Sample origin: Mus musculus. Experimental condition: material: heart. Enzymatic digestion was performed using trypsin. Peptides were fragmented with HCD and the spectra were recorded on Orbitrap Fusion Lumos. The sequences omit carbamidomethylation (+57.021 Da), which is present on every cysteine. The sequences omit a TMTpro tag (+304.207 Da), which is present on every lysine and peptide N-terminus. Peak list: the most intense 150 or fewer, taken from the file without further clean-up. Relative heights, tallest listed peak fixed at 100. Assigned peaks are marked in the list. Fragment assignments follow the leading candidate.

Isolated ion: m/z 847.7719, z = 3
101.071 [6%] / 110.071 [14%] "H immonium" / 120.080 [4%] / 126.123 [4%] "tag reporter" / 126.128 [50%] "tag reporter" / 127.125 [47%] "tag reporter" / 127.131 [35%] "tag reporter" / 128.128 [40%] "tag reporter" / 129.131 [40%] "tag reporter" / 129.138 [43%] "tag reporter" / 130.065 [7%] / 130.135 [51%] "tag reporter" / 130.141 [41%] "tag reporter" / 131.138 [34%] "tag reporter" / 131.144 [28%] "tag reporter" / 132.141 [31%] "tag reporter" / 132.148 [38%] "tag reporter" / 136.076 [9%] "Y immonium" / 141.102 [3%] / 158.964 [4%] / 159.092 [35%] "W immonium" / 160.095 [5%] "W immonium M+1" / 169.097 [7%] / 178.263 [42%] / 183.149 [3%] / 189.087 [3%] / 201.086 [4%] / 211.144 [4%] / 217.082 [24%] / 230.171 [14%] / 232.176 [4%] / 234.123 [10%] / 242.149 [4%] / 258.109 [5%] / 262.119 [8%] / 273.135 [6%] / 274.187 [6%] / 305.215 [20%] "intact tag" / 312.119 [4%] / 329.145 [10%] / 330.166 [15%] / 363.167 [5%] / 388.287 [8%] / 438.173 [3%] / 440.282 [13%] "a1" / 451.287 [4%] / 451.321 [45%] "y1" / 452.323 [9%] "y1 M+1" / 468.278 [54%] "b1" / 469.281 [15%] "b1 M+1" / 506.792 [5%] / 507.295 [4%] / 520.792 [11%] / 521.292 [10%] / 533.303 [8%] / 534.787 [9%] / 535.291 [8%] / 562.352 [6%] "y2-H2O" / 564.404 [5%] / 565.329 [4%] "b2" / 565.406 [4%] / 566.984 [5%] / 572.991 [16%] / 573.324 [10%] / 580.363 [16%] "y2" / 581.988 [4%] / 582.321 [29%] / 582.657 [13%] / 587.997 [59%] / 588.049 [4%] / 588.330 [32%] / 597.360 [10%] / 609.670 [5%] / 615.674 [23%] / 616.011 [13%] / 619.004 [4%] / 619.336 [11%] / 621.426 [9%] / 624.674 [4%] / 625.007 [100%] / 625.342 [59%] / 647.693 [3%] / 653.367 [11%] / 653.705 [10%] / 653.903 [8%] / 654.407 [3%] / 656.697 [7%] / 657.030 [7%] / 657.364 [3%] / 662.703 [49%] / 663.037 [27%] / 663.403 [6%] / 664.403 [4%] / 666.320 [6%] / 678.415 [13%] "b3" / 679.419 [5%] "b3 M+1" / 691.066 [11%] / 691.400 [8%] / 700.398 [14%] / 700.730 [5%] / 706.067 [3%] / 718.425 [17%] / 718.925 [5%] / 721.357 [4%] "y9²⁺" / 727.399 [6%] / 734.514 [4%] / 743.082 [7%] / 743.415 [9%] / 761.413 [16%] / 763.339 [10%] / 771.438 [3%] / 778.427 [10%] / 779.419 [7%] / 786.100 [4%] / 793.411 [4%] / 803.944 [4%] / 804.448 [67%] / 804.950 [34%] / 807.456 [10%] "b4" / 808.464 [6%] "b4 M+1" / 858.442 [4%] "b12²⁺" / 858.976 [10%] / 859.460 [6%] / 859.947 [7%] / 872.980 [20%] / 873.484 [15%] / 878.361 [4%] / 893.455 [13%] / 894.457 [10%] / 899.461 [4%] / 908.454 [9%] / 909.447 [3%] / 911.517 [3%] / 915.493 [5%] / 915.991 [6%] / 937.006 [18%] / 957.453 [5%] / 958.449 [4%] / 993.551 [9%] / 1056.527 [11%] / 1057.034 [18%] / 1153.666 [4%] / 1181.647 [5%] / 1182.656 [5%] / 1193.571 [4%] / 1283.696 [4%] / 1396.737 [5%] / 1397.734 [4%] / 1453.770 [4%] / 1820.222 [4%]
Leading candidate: YPIEHGVVTNWDDMEK, 0.99
Mods: only the fixed ones
Intensity explained: 37%
Bond coverage: 8 of 15
Species: Mus musculus
Measured neutral mass: 2540.294 Da
Residues whose order the peaks leave open: H5-V7, V8-D12, D13-M14